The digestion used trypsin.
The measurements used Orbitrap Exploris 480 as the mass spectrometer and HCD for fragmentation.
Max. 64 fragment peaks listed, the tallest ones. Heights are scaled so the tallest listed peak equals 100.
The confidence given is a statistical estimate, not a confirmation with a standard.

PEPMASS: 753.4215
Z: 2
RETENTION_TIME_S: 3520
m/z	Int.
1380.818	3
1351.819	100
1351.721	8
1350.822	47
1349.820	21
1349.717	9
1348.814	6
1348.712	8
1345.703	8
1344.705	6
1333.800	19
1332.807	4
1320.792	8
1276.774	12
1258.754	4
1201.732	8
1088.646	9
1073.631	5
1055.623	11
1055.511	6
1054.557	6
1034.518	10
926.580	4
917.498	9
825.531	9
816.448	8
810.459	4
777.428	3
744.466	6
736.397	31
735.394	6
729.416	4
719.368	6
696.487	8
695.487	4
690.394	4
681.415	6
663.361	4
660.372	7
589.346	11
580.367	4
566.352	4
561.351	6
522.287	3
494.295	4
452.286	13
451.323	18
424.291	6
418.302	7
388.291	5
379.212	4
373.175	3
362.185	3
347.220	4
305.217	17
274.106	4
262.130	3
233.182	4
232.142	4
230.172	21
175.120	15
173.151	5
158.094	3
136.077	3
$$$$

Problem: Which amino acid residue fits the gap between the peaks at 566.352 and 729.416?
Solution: With a residue mass of 163.063, tyrosine (Y) matches the gap of 163.064.

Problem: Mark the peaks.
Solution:
| m/z | ion |
|---|---|
| 451.323 | y1 +K[TMTpro] |
| 566.352 | y2 +D |
| 729.416 | y3 +Y |
| 816.448 | y4 +S |
| 917.498 | y5 +T |
| 1054.557 | y6 +H |
| 452.286 | b1 +[TMTpro]-F |
| 589.346 | b2 +H |
| 690.394 | b3 +T |
| 777.428 | b4 +S |
| 1055.511 | b6 +YD |
| 424.291 | a1 |
| 561.351 | a2 |
| 136.077 | imm Y |
| 305.217 | cleaved tag |

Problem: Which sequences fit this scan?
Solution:
1. [TMTpro]-FHTSYDK[TMTpro]	secure, 99%

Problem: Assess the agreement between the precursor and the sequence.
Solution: Since the calculated m/z is 753.4158, the error works out to +7.5 ppm.

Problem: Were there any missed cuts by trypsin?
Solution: Missed cleavages: none.

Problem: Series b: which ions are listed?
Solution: b1, b2, b3, b4 and b6.

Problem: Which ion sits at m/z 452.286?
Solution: The peak at m/z 452.286 is b1: the first residue (F), charge 1+.